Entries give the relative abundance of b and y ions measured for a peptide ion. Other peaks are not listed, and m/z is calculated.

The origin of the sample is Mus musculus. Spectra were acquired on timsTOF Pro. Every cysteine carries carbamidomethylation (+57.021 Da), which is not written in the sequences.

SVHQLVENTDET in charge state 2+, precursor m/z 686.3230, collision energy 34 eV
324.167 41 b3
364.135 60 y3
452.225 56 b4
565.309 85 b5
579.226 62 y5
664.378 100 b6
708.268 92 y6
793.420 85 b7
807.337 81 y7
907.463 64 b8
920.421 61 y8
1008.511 73 b9

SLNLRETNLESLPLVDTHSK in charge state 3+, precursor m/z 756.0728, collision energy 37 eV
371.204 44 y3
448.745 85 y8++
464.746 50 b8++
472.251 32 y4
505.287 50 y9++
521.288 44 b9++
548.803 36 y10++
585.809 61 b10++
587.278 40 y5
613.325 30 y11++
629.325 100 b11++
685.867 32 b12++
686.347 30 y6
713.394 14 b6
734.394 63 b13++
799.431 6 y7
896.484 81 y8
919.984 31 y16++
928.485 32 b8
1009.568 14 y9
1033.547 34 y18++
1041.569 47 b9
1096.600 20 y10

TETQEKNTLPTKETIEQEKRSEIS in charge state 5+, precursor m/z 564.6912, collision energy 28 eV
332.145 17 b3
348.177 11 y3
359.174 24 b6++
360.206 14 y6++
416.196 25 b7++
424.727 31 y7++
466.720 18 b8++
488.757 15 y8++
553.278 16 y9++
589.246 26 b5
591.310 14 y5
609.820 13 y10++
660.344 22 y11++
686.359 13 b12++
717.341 15 b6
719.405 26 y6
724.865 100 y12++
750.881 17 b13++
788.912 23 y13++
831.384 25 b7
839.436 46 y14++
848.447 19 y7
887.963 68 y15++
932.432 19 b8
944.505 27 y16++
976.506 15 y8
995.029 18 y17++
1045.516 18 b9
1052.050 28 y18++

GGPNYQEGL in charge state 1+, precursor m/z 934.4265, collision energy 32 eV
446.225 18 y4
489.209 33 b5
609.288 31 y5
617.268 49 b6
746.310 100 b7
803.332 34 b8
820.384 16 y7

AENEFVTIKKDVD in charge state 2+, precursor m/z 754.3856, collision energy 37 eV
315.130 51 b3
444.173 82 b4
476.235 41 y4
591.241 100 b5
604.330 46 y5
690.309 21 b6
791.357 44 b7
818.462 69 y7
917.530 52 y8
1064.599 64 y9

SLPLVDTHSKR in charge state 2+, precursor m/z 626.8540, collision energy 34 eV
298.176 9 b3
303.214 23 y2
390.246 41 y3
411.260 46 b4
510.329 25 b5
527.305 72 y4
625.356 24 b6
628.353 25 y5
726.403 46 b7
743.379 62 y6
842.448 100 y7
863.462 13 b8
955.532 27 y8
1052.585 52 y9
1078.589 4 b10

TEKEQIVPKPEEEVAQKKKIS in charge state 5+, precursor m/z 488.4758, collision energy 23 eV
365.193 67 b6++
475.324 49 y4
616.294 70 b5
693.385 100 y12++
704.870 66 b12++
729.378 57 b6

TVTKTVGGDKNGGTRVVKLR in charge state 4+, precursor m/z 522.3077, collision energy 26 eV
493.317 58 y9++
515.366 16 y4
531.314 30 b5
550.338 100 y10++
630.382 18 b6
700.410 53 y13++
728.921 53 y14++
744.425 30 b8
778.455 56 y15++
828.979 50 y16++
859.452 38 b9
893.026 50 y17++

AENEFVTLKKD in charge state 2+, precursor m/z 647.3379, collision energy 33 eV
315.130 82 b3
390.235 49 y3
444.173 63 b4
503.319 14 y4
591.241 59 b5
604.366 66 y5
703.435 89 y6
850.503 100 y7
904.441 96 b8
1093.589 58 y9

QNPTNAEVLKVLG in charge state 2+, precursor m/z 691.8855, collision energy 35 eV
416.287 90 y4
441.209 52 b4
529.371 57 y5
626.289 100 b6
628.439 67 y6
755.332 80 b7
757.482 75 y7
828.519 78 y8
942.562 93 y9
967.484 84 b9
1043.609 45 y10

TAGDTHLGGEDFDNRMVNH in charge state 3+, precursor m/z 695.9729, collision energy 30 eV
345.140 61 b4
385.690 82 y6++
446.188 64 b5
516.738 56 y8++
574.251 78 y9++
583.247 24 b6
695.794 100 y12++
696.331 61 b7
752.336 75 y13++
753.353 48 b8
793.845 43 b15++
820.865 50 y14++
871.389 57 y15++
885.400 81 y7
908.900 56 b17++
939.417 46 b10
957.413 63 y17++
965.921 83 b18++
1054.444 51 b11

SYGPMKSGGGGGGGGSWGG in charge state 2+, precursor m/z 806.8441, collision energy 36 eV
319.140 39 y3
406.172 42 y4
463.194 52 y5
520.215 61 y6
536.217 72 b5
577.237 50 y7
634.258 61 y8
664.312 100 b6
691.279 63 y9
748.301 76 y10
751.344 44 b7
805.322 57 y11
808.366 47 b8
862.344 24 y12
865.387 30 b9
922.409 16 b10
949.376 39 y13
979.430 59 b11
1036.452 17 b12
1077.471 42 y14
1093.473 33 b13

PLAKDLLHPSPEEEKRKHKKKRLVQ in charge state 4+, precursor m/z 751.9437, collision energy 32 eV
444.769 36 b8++
536.811 66 b10++
638.387 40 b6
751.471 52 b7
778.901 21 b14++
888.530 100 b8
918.550 25 y14++
967.076 45 y15++
985.047 62 b17++
1059.119 40 y17++